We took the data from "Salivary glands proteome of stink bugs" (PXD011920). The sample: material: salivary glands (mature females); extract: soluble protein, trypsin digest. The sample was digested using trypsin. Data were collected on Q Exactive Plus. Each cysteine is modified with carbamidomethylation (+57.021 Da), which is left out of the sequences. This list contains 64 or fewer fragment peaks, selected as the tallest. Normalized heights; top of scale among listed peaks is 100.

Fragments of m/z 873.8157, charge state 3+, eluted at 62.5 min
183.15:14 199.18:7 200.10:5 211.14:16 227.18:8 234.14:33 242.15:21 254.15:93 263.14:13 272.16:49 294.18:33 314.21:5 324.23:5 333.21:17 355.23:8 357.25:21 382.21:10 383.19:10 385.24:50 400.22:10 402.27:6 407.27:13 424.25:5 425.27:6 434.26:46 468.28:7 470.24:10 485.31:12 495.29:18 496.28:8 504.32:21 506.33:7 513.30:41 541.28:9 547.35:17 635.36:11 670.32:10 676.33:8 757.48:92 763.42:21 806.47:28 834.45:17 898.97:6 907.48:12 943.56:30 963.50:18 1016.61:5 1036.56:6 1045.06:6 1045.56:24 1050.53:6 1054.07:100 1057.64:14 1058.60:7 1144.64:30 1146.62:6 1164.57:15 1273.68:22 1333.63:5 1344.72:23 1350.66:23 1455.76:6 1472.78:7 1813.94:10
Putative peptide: ASLLQPPVPIMQAESNWPLLTVSK (99%)
Share of listed intensity explained: 81%; Cleavages seen: 15 of 23; Measured neutral mass: 2618.425 Da; Residues the ladder does not order: A1-L3, P6-V8, P9-I10, S15-N16, P18-L19, S23-K24
Peak assignments: internal PI-CO = 183.15, internal LL-CO = 199.18, internal QA = 200.10, internal PI = 211.14, internal LL = 227.18, y(2) = 234.14, internal LQ = 242.15, b(3)-H2O = 254.15, b(3) = 272.16, internal PPV = 294.18, internal SLL = 314.21, internal PLL = 324.23, y(3) = 333.21, internal LLQ = 355.23, a(4) = 357.25, b(4) = 385.24, internal PVPI = 407.27, y(4) = 434.26, internal PIMQ = 470.24, a(5) = 485.31, b(5)-H2O = 495.29, internal PPVPI = 504.32, b(5) = 513.30, internal PIMQA = 541.28, y(5) = 547.35, internal PPVPIM = 635.36, internal PIMQAE = 670.32, y(7) = 757.48, b(8) = 806.47, y(16)-NH3^2+ = 898.97, y(16)^2+ = 907.48, y(8) = 943.56, b(10) = 1016.61, y(19)-H2O^2+ = 1045.06, y(19)-NH3^2+ = 1045.56, y(19)^2+ = 1054.07, y(10) = 1144.64, y(11) = 1273.68, y(12) = 1344.72, y(13) = 1472.78, y(16) = 1813.94